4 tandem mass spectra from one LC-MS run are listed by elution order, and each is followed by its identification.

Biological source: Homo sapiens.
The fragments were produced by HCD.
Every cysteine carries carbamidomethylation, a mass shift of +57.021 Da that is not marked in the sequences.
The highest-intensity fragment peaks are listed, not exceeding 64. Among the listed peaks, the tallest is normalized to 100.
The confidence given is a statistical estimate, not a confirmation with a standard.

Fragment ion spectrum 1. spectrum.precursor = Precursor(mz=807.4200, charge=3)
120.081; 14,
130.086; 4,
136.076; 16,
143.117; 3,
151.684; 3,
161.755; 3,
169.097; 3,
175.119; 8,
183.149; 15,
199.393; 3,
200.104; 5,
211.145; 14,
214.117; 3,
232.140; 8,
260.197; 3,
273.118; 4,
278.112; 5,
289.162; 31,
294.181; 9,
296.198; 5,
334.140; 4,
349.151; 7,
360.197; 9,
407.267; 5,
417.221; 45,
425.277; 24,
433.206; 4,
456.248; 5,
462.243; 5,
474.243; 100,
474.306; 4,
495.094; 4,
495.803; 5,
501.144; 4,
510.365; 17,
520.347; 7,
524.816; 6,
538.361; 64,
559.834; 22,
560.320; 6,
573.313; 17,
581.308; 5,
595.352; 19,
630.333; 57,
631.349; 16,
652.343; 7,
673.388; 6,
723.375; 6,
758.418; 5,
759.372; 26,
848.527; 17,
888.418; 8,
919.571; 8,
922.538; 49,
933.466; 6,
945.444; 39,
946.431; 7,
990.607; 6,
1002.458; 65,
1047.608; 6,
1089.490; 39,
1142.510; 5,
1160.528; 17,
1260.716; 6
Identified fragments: 175.119 y1; 232.140 y2; 289.162 y3; 360.197 y4; 417.221 y5; 474.243 y6; 573.313 y7; 630.333 y8; 759.372 y9; 888.418 y10; 945.444 y11; 1002.458 y12; 1089.490 y13; 1160.528 y14; 211.145 b2; 425.277 b4; 538.361 b5; 848.527 b9; 919.571 b10; 990.607 b11; 1047.608 b12; 1260.716 b15; 1142.510 y14-H2O; 294.181 b3-H2O; 407.267 b4-H2O; 520.347 b5-H2O; 183.149 a2; 510.365 a5; 169.097 PA internal; 200.104 AAG internal; 214.117 AAA internal; 273.118 ASGG internal
Plausible peptides:
  PLTLLPAAAAAGAAAASGGEEGVGGAGGR - 99%
Mods: none; Formula: C102H170N32O36; Calculated mass: 2419.2455 Da; Order taken from the database: P1-L2, T3-L4, P6-A9

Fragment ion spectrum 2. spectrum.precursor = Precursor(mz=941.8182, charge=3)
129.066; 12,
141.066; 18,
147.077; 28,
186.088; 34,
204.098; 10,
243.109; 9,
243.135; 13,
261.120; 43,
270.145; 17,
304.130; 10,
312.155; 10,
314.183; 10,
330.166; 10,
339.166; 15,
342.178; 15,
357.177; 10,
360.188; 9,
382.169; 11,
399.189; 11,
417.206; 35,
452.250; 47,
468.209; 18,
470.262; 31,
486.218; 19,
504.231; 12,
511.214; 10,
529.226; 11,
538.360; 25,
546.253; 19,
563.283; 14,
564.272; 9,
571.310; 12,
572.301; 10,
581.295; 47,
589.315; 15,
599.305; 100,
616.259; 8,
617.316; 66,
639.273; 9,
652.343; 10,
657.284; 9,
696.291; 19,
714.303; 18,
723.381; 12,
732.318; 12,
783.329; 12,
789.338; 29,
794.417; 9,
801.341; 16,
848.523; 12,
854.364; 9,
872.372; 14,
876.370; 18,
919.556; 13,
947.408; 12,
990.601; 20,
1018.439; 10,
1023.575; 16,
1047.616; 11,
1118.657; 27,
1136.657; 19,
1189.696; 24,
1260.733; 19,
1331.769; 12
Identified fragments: 147.077 y2; 204.098 y3; 261.120 y4; 360.188 y5; 546.253 y7; 732.318 y9; 789.338 y10; 876.370 y11; 947.408 y12; 1018.439 y13; 504.231 b5; 617.316 b6; 129.066 y2-H2O; 186.088 y3-H2O; 243.109 y4-H2O; 657.284 y8-H2O; 714.303 y9-H2O; 270.145 b3-H2O; 399.189 b4-H2O; 486.218 b5-H2O; 599.305 b6-H2O; 1023.575 b10-H2O; 1136.657 b11-H2O; 243.135 LE internal; 312.155 SLE-H2O internal; 330.166 SLE internal; 538.360 PLTLL internal
Plausible peptides:
  SSLESIPLTLLPAAAAAGAAAASGGEEGVGGAG - 90%
Mods: none; Formula: C120H199N33O45; Calculated mass: 2822.4298 Da; Order taken from the database: S1-S5, P7-A20, G25-E26, E27-G28, A32-G33

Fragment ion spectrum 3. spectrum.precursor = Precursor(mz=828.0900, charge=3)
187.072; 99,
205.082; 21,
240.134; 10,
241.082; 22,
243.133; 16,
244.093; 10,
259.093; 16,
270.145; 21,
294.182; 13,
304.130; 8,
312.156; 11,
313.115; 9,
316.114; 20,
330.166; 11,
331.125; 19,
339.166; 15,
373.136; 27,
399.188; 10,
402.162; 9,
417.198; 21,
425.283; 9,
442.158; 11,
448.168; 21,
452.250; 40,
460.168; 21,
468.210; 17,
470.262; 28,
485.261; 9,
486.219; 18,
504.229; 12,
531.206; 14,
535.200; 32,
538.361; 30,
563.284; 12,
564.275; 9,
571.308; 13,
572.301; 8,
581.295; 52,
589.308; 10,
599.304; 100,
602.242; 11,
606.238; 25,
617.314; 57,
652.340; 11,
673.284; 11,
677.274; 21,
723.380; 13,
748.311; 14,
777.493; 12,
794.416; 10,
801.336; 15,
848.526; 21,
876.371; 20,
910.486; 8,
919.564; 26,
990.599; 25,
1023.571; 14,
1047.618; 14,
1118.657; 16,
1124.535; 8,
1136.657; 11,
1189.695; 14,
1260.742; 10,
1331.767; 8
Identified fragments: 205.082 y2; 448.168 y5; 535.200 y6; 606.238 y7; 677.274 y8; 748.311 y9; 876.371 y11; 417.198 b4; 504.229 b5; 617.314 b6; 187.072 y2-H2O; 316.114 y3-H2O; 373.136 y4-H2O; 801.336 y10-H2O; 270.145 b3-H2O; 399.188 b4-H2O; 486.219 b5-H2O; 599.304 b6-H2O; 910.486 b9-H2O; 1023.571 b10-H2O; 1136.657 b11-H2O; 240.134 PAA internal; 241.082 EE-H2O internal; 243.133 LE internal; 244.093 GGE internal; 259.093 EE internal; 312.156 SLE-H2O internal; 330.166 SLE internal; 331.125 SGGE internal; 538.361 PLTLL internal
Plausible peptides:
  SSLESIPLTLLPAAAAAGAAAASGGEEG - 90%
Mods: none; Formula: C106H176N28O40; Calculated mass: 2481.2599 Da; Order taken from the database: S1-E4, P7-A17, G18-A19, G24-E26, E27-G28

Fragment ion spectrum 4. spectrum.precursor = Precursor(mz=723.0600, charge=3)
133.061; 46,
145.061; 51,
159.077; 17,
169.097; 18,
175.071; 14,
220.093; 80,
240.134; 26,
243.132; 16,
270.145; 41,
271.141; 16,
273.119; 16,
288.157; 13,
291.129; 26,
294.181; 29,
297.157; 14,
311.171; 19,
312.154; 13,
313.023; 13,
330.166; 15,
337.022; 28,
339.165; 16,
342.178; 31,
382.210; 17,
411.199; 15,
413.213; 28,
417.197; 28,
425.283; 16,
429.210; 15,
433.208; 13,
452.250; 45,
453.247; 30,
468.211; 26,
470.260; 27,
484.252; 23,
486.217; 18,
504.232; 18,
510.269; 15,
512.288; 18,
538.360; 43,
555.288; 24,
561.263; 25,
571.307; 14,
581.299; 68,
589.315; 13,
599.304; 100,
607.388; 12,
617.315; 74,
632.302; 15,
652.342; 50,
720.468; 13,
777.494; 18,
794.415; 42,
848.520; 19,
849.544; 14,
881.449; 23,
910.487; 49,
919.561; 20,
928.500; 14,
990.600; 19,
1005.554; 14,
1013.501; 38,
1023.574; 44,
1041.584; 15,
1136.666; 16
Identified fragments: 133.061 y2; 220.093 y3; 291.129 y4; 433.208 y6; 561.263 y8; 632.302 y9; 1013.501 y14; 175.071 b2; 288.157 b3; 417.197 b4; 504.232 b5; 617.315 b6; 928.500 b9; 1041.584 b10; 273.119 y4-H2O; 270.145 b3-H2O; 486.217 b5-H2O; 599.304 b6-H2O; 910.487 b9-H2O; 1023.574 b10-H2O; 1136.666 b11-H2O; 145.061 SG internal; 159.077 AS internal; 169.097 PA internal; 240.134 PAA internal; 243.132 LE internal; 271.141 AAAG internal; 311.171 PAAA internal; 312.154 SLE-H2O internal; 330.166 SLE internal; 382.210 PAAAA internal; 453.247 PAAAAA internal; 538.360 PLTLL internal
Plausible peptides:
  SSLESIPLTLLPAAAAAGAAAASGG - 99%
Mods: none; Formula: C94H159N25O33; Calculated mass: 2166.1532 Da; Order taken from the database: P7-T9, P12-A16, G18-A19